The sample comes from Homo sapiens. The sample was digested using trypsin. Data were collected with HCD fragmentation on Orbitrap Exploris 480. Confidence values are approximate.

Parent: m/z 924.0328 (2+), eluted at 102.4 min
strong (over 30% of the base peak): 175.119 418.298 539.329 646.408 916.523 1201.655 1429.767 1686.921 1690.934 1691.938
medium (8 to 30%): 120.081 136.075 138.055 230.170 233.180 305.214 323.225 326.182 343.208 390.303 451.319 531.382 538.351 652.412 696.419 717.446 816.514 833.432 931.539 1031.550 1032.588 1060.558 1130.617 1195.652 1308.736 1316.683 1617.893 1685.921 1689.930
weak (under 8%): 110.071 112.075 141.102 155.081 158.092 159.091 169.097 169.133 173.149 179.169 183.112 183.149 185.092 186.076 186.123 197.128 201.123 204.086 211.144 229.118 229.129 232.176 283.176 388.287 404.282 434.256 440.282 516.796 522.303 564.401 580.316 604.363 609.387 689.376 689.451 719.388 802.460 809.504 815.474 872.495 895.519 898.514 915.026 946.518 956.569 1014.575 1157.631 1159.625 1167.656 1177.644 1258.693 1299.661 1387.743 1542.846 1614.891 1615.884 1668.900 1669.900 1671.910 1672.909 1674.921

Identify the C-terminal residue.
Arginine, symbol R.

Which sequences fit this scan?
1) [TMTpro]-LLDAVDTYIPVPAR	99%

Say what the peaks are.
175.119,y1
343.208,y3
539.329,y5
652.412,y6
815.474,y7
916.523,y8
1031.550,y9
1130.617,y10
1201.655,y11
1316.683,y12
1429.767,y13
418.298,b1
531.382,b2
646.408,b3
717.446,b4
816.514,b5
931.539,b6
1032.588,b7
1195.652,b8
1308.736,b9
158.092,y1-NH3
229.129,y2-NH3
326.182,y3-NH3
522.303,y5-NH3
898.514,y8-H2O
1299.661,y12-NH3
1014.575,b7-H2O
1177.644,b8-H2O
390.303,a1
689.451,a4
1167.656,a8
915.026,precursor-H2O 2+
141.102,PA-CO internal
169.097,PA internal
169.133,PV-CO internal
183.149,IP-CO internal
197.128,PV internal
201.123,LD-CO internal
211.144,IP internal
229.118,LD internal
136.075,imm Y
305.214,intact tag
Probable second peptide in the scan: [TMTpro]-LGEDNINVVEGNEQFISASK[TMTpro], charge 3, m/z 924.49; its peaks: y1 451.319, y2 538.351, b3 604.363, y3 609.387, y4 696.419, b4 719.388, y5 809.504, b5 833.432, b6 946.518, y6 956.569, b7 1060.558, b8 1159.625, b9 1258.693, b10 1387.743